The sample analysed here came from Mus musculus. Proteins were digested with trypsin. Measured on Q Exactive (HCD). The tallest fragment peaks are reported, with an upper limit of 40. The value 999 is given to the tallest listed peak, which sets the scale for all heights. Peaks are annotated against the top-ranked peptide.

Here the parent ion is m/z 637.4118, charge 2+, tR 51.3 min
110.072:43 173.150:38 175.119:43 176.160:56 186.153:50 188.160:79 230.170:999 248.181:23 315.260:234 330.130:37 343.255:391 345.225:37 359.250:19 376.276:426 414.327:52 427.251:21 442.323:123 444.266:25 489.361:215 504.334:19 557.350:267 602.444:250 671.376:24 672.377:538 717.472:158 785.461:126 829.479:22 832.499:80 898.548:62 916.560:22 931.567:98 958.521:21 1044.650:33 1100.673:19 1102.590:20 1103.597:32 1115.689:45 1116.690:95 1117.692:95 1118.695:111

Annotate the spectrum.
ion	m/z
y1 +K[+229.1629]	376.276
y2 +L	489.361
y3 +I	602.444
y4 +D	717.472
y5 +D	832.499
y6 +V	931.567
b1 +[+229.1629]-L	343.255
b2 +V	442.323
b3 +D	557.350
b4 +D	672.377
b5 +I	785.461
b6 +L	898.548
y1-NH3	359.250
a1	315.260
a2	414.327
internal VDD	330.130
cleaved tag	230.170

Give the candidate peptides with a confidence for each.
[+229.1629]-LVDDILK[+229.1629] (0.99)

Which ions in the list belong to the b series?
b1, b2, b3, b4, b5 and b6.

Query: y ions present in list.
y1, y2, y3, y4, y5 and y6.